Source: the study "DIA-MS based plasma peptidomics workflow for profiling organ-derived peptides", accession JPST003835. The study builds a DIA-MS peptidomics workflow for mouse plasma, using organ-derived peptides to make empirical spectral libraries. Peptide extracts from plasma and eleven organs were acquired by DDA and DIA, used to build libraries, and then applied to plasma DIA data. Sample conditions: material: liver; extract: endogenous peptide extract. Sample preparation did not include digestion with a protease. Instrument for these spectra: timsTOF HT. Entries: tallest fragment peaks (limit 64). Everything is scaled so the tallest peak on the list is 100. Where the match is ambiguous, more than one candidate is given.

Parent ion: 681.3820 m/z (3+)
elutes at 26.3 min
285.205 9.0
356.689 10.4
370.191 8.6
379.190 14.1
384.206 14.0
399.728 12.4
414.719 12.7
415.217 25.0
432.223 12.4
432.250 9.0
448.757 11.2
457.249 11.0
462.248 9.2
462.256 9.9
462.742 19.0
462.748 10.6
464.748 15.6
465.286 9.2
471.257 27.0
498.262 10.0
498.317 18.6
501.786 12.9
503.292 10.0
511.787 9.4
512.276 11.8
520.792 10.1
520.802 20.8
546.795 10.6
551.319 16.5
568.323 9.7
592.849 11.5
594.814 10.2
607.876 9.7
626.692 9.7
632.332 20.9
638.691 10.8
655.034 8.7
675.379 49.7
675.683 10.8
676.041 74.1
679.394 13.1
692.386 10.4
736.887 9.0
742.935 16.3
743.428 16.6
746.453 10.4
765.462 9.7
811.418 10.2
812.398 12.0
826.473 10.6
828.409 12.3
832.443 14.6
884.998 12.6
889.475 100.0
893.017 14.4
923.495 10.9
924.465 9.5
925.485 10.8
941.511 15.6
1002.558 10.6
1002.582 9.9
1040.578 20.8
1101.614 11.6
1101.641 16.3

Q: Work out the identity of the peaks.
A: 432.250 (y3+), 503.292 (y4+), 632.332 (y5+), 832.443 (y7+), 889.475 (y8+), 1002.558 (y9+), 501.786 (y9++), 1101.614 (y10+), 551.319 (y10++), 742.935 (y14++), 893.017 (y17++), 638.691 (y18+++), 457.249 (b4+), 379.190 (b7++), 828.409 (b8+), 414.719 (b8++), 941.511 (b9+), 471.257 (b9++), 1040.578 (b10+), 520.792 (b10++), 370.191 (b7-H2O++), 923.495 (b9-H2O+), 924.465 (b9-NH3+), 462.248 (b9-H2O++), 462.742 (b9-NH3++), 511.787 (b10-H2O++), 512.276 (b10-NH3++), 568.323 (b11-H2O++), 675.379 (p-H2O+++), 285.205 (RK internal), 462.748 (b9-H2O++ 13C)

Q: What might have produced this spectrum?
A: QEAKTQAALVLGSLEARKE
Match probability: 0.99